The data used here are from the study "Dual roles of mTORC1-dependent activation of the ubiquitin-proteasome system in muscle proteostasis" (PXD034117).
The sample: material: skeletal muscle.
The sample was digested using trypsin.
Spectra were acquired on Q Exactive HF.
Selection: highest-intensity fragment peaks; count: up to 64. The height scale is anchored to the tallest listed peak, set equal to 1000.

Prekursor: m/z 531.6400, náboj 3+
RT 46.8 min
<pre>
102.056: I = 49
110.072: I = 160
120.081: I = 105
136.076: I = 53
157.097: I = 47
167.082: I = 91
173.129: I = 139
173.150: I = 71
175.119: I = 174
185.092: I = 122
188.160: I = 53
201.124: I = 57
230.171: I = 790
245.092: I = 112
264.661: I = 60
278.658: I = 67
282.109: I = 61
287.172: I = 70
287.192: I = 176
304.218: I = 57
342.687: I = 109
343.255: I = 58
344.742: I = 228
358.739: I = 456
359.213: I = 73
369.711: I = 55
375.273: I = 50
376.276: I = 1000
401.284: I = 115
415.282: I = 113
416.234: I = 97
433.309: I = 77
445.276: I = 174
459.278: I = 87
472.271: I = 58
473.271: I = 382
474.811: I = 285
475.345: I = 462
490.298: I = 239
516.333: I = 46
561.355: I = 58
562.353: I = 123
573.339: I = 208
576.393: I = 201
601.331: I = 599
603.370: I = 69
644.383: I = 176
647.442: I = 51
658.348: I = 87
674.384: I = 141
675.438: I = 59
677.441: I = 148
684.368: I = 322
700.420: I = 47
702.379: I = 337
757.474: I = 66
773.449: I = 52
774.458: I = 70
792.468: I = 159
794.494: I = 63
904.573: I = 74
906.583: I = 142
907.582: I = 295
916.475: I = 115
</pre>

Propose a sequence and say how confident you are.
* [TMT6plex]-GWQTVDTTVK[TMT6plex]: very high, 99%

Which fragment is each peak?
int TV-CO: 173.129
int TV: 201.124
intact tag: 230.171
b1: 287.192
y1: 376.276
a2: 445.276
b2: 473.271
y2: 475.345
a3: 573.339
y3: 576.393
b3: 601.331
a4: 674.384
y4: 677.441
b4-H2O: 684.368
b4: 702.379
y5-H2O: 774.458
y5: 792.468
b6: 916.475

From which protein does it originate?
Titin (Ttn, A2ASS6), residues 15918 to 15927.

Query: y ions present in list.
y1, y2, y3, y4 and y5.